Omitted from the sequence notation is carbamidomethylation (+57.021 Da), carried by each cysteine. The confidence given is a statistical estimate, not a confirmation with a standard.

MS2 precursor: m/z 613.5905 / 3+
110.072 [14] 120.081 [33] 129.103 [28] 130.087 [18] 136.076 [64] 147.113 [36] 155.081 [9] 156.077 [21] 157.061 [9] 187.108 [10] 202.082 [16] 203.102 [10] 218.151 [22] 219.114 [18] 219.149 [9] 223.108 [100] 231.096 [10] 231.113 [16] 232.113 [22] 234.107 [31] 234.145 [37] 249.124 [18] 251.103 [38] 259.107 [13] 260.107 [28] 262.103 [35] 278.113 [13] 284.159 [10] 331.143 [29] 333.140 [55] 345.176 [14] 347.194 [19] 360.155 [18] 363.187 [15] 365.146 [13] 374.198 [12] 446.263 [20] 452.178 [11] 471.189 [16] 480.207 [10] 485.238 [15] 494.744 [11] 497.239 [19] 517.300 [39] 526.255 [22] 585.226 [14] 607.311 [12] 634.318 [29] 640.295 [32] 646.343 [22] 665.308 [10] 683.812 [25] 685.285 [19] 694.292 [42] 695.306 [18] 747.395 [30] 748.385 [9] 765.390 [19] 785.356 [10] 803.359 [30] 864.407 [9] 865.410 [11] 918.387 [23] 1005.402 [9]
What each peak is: 147.113: y(1)+ +K; 234.145: y(2)+ +S; 363.187: y(3)+ +E; 526.255: y(4)+ +Y; 640.295: y(5)+ +N; 803.359: y(6)+ +Y; 918.387: y(7)+ +D; 694.292: y(14)++; 251.103: b(2)+ +SY; 365.146: b(3)+ +N; 452.178: b(4)+ +S; 129.103: y(1)-H2O+; 130.087: y(1)-NH3+; 345.176: y(3)-H2O+; 685.285: y(14)-H2O++; 223.108: a(2)+; 202.082: int(GGS); 136.076: immonium Y
Assignment: SYNSPGGGGGSDYNYESK (99%)
PTMs: none; Monoisotopic mass: 1837.7391 Da; Error: +5.7 ppm; Share of listed intensity explained: 40%; Cleavages seen: 10 of 17; Species: Homo sapiens; Measured neutral mass: 1837.750 Da; Residues the ladder does not order: S1-Y2, P5-S11

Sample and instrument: Species sampled: Homo sapiens. Experimental condition: material: colorectal tissue, microdissected cells (FFPE); clinical group: adenoma. Acquired with HCD fragmentation.